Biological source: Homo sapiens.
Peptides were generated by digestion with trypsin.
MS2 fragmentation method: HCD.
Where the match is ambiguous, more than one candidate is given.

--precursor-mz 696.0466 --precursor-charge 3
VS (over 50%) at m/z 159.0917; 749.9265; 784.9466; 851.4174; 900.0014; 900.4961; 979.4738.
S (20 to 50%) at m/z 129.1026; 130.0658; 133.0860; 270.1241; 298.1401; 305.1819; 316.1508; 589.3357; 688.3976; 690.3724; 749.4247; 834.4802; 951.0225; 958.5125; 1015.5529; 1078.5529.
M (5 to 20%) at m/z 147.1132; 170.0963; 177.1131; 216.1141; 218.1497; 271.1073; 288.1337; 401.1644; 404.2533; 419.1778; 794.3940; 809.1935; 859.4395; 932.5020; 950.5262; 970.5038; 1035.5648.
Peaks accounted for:
147.1132  y1+
218.1497  y2+
305.1819  y3+
404.2533  y4+
749.4247  y15++
784.9466  y16++
834.4802  y17++
900.0014  y18++
950.5262  y19++
288.1337  b2+
419.1778  b3+
970.5038  b19++
129.1026  y1-H2O+
270.1241  b2-H2O+
401.1644  b3-H2O+
690.3724  precursor-NH3+++
159.0917  imm. W
900.4961  y18++ iso1
Ranked matches:
  WTMVAPLREGVSNAAVVSAK (very likely, 90%)
Mods: none | Calculated monoisotopic mass: 2085.1041 Da | Mass error: +6.6 ppm | Backbone bonds with an ion: 9 of 19 | Order not shown by the fragments: P6-V16